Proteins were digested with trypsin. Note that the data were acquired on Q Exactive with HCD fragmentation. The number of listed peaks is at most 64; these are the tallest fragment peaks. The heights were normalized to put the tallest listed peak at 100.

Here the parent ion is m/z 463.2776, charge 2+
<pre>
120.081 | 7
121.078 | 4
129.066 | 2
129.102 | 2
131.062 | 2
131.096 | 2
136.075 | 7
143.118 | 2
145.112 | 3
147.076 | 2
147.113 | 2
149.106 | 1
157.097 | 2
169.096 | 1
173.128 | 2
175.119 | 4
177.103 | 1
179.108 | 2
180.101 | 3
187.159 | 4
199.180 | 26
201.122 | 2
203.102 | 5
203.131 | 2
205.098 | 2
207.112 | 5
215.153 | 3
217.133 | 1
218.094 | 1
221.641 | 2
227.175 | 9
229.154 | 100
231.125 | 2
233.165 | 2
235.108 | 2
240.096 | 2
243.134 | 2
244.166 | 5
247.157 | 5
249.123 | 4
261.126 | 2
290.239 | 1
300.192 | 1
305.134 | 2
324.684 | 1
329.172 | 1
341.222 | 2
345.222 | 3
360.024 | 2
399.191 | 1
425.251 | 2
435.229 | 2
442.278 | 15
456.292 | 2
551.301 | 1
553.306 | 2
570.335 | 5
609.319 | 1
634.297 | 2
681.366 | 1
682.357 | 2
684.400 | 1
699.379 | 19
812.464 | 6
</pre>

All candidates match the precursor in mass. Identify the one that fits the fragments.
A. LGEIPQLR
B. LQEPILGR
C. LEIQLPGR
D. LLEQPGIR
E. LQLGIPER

Candidate D, LLEQPGIR.

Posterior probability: 99%
Peaks accounted for: 199.180 -> a2, 699.379 -> y6, 442.278 -> y4, 227.175 -> b2, 812.464 -> y7, 570.335 -> y5, 175.119 -> y1, 345.222 -> y3, 425.251 -> y4-17, 221.641 -> y4(2+), 682.357 -> y6-17, 553.306 -> y5-17, 681.366 -> y6-18